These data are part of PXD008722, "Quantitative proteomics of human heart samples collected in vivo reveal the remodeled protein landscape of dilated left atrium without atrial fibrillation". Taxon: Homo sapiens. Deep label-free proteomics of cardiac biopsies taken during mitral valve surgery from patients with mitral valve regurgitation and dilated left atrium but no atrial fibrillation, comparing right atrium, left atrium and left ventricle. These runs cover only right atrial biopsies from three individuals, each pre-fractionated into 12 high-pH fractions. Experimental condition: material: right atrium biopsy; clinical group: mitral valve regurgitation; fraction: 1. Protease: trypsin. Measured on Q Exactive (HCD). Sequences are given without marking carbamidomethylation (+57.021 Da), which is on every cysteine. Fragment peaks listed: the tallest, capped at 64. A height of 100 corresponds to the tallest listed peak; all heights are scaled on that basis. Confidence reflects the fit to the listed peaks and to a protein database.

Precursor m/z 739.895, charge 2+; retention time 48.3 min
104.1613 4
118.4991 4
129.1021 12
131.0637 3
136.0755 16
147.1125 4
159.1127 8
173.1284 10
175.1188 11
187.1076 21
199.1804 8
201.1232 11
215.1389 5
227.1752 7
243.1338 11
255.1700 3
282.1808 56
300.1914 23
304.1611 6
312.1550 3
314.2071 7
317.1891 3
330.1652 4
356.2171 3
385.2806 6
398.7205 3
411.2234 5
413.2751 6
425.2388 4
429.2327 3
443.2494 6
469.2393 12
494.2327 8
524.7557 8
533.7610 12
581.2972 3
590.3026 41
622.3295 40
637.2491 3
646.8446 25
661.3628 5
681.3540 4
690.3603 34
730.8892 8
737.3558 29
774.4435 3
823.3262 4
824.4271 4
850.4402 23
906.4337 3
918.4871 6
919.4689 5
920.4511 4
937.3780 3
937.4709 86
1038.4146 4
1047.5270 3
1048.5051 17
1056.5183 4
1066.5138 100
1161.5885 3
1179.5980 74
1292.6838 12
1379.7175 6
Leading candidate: VSILESLDKW[Trp->Kynurenin]ER (prob. 90%)
Molecular formula: C65H107N17O22
Monoisotopic mass: 1477.7777 Da
Explained intensity: 88%
Backbone bonds with an ion: 11 of 11
From protein: cAMP-dependent protein kinase type I-alpha regulatory subunit (PRKAR1A, P10644)
Residues the ladder does not order: none
Ion assignments: y_1+ = 175.1188, y_2+ = 304.1611, y_3+ = 494.2327, y_4+ = 622.3295, y_5+ = 737.3558, y_6+ = 850.4402, y_7+ = 937.4709, y_7++ = 469.2393, y_8+ = 1066.5138, y_8++ = 533.7610, y_9+ = 1179.5980, y_9++ = 590.3026, y_10+ = 1292.6838, y_10++ = 646.8446, y_11+ = 1379.7175, y_11++ = 690.3603, b_2+ = 187.1076, b_3+ = 300.1914, b_4+ = 413.2751, y_7-H2O+ = 919.4689, y_7-NH3+ = 920.4511, y_8-H2O+ = 1048.5051, y_8-H2O++ = 524.7557, y_9-H2O+ = 1161.5885, y_9-H2O++ = 581.2972, y_11-H2O++ = 681.3540, b_3-H2O+ = 282.1808, a_2+ = 159.1127, a_4+ = 385.2806, parent-H2O++ = 730.8892, internal SI-CO = 173.1284, internal IL-CO = 199.1804, internal SI = 201.1232, internal LE-CO = 215.1389, internal IL = 227.1752, internal LE = 243.1338, internal LES-H2O = 312.1550, internal SIL = 314.2071, internal LES = 330.1652, internal ILE = 356.2171, internal SILE = 443.2494